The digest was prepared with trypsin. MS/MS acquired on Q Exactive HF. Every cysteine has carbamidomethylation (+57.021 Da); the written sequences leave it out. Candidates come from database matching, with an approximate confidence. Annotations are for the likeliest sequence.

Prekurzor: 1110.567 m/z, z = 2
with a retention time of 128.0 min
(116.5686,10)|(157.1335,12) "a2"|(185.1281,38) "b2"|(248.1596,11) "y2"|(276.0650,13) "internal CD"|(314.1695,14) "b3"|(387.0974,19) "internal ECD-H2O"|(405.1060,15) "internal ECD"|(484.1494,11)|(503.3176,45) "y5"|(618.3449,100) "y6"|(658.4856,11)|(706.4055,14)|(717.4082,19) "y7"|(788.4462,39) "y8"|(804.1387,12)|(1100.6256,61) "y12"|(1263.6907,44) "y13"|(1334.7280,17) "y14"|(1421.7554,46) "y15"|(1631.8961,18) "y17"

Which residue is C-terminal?
K (lysine).

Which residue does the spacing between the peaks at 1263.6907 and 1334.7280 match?
The residue matching the gap of 71.0373 is alanine (A), residue mass 71.0371.

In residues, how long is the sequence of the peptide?
A total of 22 residues.

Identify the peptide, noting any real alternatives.
#1 ALECDPISAYGGVVAVN[Deamidated]GVVTK (confidence 0.99)

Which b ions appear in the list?
b2 and b3.

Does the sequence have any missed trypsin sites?
None present.

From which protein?
Bifunctional purine biosynthesis protein PurH (purH, B9L973, Nautilia profundicola), residues 282 to 303.

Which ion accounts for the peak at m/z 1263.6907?
m/z 1263.6907 = y13; the last 13 residues (YGGVVAVNGVVTK), charge 1+.